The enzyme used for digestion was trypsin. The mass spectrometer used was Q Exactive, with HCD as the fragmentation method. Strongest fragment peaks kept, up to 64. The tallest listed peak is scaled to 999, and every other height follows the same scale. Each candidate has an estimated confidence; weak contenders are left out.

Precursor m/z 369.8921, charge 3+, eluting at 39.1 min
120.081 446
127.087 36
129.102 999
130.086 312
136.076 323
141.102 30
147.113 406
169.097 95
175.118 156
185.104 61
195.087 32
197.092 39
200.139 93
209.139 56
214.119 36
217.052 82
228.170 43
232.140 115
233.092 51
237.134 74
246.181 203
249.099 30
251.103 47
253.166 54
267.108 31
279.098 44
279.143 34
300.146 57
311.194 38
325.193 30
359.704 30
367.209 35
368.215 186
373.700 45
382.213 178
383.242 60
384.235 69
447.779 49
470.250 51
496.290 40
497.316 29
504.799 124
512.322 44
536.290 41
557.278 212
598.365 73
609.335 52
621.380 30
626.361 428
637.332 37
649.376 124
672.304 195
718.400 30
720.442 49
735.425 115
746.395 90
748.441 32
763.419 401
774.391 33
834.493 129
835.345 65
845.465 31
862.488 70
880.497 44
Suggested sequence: VNIRIEHVK [high]
Theoretical neutral mass: 1106.6560 Da; Backbone bonds with an ion: 5 of 8; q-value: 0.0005; Residues the ladder does not order: I3-E6
Fragment matches: y1 147.113, y2 246.181, y3 383.242, y7(2+) 447.779, y8(2+) 504.799, b2 214.119, b7 862.488, y1-H2O 129.102, y1-NH3 130.086, y2-H2O 228.170, y8-NH3(2+) 496.290, b2-NH3 197.092, b7-NH3 845.465, a7 834.493